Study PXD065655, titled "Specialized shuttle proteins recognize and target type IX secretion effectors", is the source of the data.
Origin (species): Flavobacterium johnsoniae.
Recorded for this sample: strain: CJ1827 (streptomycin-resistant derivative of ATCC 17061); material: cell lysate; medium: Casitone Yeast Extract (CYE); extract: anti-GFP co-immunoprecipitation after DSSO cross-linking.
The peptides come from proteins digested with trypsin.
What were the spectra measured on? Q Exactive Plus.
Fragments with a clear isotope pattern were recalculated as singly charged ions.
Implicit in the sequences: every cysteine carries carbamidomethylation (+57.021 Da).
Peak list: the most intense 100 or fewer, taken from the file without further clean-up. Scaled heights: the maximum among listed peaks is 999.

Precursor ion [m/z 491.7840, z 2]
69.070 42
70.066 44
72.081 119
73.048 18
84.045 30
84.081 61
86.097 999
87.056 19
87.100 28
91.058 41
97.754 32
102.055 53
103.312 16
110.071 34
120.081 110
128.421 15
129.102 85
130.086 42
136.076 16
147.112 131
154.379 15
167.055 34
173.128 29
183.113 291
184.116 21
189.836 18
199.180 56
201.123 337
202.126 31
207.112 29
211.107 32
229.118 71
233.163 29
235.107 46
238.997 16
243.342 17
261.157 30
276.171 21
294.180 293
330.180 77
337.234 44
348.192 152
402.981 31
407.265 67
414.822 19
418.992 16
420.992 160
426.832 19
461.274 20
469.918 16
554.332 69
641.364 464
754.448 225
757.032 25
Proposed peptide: EVISFLFK (confidence 0.99)
Mods: none; Calculated mass: 981.5535 Da; Precursor error: -0.1 ppm; Share of listed intensity explained: 77%; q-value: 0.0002; Protein: Protein translocase subunit SecA (secA, A0A1M5JL05); Position in protein: 1010-1017; Taxon: Flavobacterium johnsoniae; Stretches of unproven order: E1-V2
Labelled peaks:
72.081,immonium V
84.045,immonium E-H2O
84.081,immonium K-NH3
86.097,immonium L/I
87.100,immonium L/I 13C
102.055,a1
120.081,immonium F
129.102,y1-H2O
130.086,y1-NH3
147.112,y1
201.123,a2
202.126,a2 13C
207.112,internal-SF-CO
211.107,b2-H2O
229.118,b2
233.163,internal-FL-CO
235.107,internal-SF
261.157,internal-FL
276.171,y2-H2O
294.180,y2
330.180,internal-ISF-H2O
348.192,internal-ISF
407.265,y3
461.274,internal-ISFL
554.332,y4
641.364,y5
754.448,y6